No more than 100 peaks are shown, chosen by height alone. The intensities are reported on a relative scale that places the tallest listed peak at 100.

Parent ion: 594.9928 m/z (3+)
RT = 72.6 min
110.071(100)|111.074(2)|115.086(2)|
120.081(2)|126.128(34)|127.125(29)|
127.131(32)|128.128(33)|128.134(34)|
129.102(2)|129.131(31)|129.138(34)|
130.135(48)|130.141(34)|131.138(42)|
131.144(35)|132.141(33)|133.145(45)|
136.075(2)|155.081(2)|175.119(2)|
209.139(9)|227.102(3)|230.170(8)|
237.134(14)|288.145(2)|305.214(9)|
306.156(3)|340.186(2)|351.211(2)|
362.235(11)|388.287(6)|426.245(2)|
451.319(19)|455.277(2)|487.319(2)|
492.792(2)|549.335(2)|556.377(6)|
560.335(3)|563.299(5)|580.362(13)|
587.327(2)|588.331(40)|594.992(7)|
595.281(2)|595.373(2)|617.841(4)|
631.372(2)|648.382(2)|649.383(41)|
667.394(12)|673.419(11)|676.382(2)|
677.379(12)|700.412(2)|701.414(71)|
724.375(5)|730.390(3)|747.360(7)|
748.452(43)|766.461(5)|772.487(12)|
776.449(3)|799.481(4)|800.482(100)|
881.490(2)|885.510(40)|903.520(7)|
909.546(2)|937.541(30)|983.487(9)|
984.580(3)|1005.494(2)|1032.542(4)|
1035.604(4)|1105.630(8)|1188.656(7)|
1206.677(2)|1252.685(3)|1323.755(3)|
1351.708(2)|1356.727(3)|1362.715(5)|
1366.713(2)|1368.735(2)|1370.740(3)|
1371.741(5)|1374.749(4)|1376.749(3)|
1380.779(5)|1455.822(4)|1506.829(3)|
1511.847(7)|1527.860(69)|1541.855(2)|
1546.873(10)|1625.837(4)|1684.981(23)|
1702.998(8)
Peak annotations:
451.319 y1 +K[TMTpro]
580.362 y2 +E
747.360 y3 +S[Phospho]
983.487 y5 +HV
362.235 b1 +[TMTpro]-G
588.331 b3 +PE
701.414 b4 +L
800.482 b5 +V
937.541 b6 +H
649.383 y3-H3PO4
748.452 y4-H3PO4
885.510 y5-H3PO4
984.580 y6-H3PO4
492.792 y6-H3PO4 2+
549.335 y7-H3PO4 2+
1323.755 y9-H3PO4
1105.630 b8-H3PO4
617.841 b9-H3PO4 2+
560.335 a3
673.419 a4
772.487 a5
909.546 a6
594.992 prec 3+
209.139 internal VH-CO
227.102 internal PE
237.134 internal VH
340.186 internal PEL
110.071 immonium H
305.214 tag ion
126.128 reporter ion
127.125 reporter ion
127.131 reporter ion
128.128 reporter ion
128.134 reporter ion
129.131 reporter ion
129.138 reporter ion
130.135 reporter ion
130.141 reporter ion
131.138 reporter ion
131.144 reporter ion
132.141 reporter ion
133.145 reporter ion
111.074 immonium H 13C
Top hit: [TMTpro]-GPELVHVS[Phospho]EK[TMTpro] [0.99]
Precursor error: -0.5 ppm
Intensity explained: 78%
Bonds covered: 8 of 9
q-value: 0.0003
Order taken from the database: P2-E3

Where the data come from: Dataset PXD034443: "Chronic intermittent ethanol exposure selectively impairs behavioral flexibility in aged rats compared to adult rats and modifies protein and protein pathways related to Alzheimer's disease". The sample material stems from Rattus norvegicus. Sample details: material: hippocampus; time: young adult (8 weeks old at start); extract: phosphopeptide enrichment; tmt mix: ethanol gavage and water gavage rats; fraction: 3. Digest: trypsin. The mass spectrometer was Q Exactive HF.